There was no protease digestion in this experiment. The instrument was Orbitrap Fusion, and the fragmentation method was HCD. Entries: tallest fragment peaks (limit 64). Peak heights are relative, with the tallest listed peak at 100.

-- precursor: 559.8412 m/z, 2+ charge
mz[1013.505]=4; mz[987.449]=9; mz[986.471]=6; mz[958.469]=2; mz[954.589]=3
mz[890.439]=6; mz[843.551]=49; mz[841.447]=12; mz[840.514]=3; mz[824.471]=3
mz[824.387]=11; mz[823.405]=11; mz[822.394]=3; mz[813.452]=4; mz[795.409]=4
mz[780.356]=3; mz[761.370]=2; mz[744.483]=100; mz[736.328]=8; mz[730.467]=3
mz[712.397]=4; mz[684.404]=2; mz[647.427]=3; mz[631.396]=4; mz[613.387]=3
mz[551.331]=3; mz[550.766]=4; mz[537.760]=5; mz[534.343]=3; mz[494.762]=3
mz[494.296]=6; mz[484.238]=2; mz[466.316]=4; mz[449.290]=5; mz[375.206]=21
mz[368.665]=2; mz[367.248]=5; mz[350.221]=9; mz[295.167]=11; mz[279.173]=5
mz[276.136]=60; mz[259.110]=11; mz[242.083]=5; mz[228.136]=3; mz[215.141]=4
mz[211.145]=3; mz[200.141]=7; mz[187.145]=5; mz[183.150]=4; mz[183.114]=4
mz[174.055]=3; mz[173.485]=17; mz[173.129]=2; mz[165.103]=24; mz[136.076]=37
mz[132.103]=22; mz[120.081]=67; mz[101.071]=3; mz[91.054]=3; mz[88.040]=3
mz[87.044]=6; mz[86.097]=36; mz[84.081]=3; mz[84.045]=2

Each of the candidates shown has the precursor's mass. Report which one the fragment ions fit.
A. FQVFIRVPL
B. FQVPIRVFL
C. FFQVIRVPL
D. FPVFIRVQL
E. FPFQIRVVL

B - FQVPIRVFL.

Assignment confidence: 99%
Fragment assignments:
132.103	y1
279.173	y2
534.343	y4
647.427	y5
744.483	y6
843.551	y7
276.136	b2
375.206	b3
840.514	b7
494.296	b8^2
954.589	y8-NH3
259.110	b2-NH3
551.331	prec-NH3^2
183.150	PI-CO internal
200.141	QV-CO internal
211.145	PI internal
228.136	QV internal
367.248	PIR internal
466.316	VPIR internal
613.387	PIRVF internal
84.045	imm. Q-NH3
86.097	imm. L/I
101.071	imm. Q
120.081	imm. F